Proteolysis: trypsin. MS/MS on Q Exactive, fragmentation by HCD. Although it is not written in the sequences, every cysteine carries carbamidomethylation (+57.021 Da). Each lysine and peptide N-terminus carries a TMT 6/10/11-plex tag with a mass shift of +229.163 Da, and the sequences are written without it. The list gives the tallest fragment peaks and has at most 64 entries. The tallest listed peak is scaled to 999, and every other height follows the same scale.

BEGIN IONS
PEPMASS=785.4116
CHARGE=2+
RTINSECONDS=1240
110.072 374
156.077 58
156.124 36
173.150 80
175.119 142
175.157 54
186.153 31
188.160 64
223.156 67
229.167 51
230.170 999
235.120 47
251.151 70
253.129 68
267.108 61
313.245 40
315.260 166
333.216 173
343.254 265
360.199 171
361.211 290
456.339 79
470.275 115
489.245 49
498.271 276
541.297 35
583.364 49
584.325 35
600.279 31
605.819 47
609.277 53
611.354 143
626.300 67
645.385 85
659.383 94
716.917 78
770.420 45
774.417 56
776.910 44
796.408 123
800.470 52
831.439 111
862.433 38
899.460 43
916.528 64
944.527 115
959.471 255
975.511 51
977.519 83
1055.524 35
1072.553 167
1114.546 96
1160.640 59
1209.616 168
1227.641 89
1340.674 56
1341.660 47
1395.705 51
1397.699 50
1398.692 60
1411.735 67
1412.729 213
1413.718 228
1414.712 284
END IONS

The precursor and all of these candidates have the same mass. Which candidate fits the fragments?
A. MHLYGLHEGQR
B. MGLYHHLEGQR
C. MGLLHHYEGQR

A
For the b and y ions, the match counts are 17 for A, 9 for B and 8 for C.

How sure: 99%
Peak assignments: intact tag (230.170), imm(H) (110.072), b1 (361.211), b2 (498.271), y8 (959.471), a1 (333.216), y3 (360.199), y10 (1209.616), y9 (1072.553), b3 (611.354), y1 (175.119), y7 (796.408), b6 (944.527), a2 (470.275), b5 (831.439), int. HL (251.151), y5 (626.300), int. HL-CO (223.156), a6 (916.528), int. HE (267.108), b4 (774.417), y5-NH3 (609.277), b10 (1395.705), a3 (583.364), y4 (489.245), b8 2+ (605.819), b7 2+ (541.297), y9-NH3 (1055.524)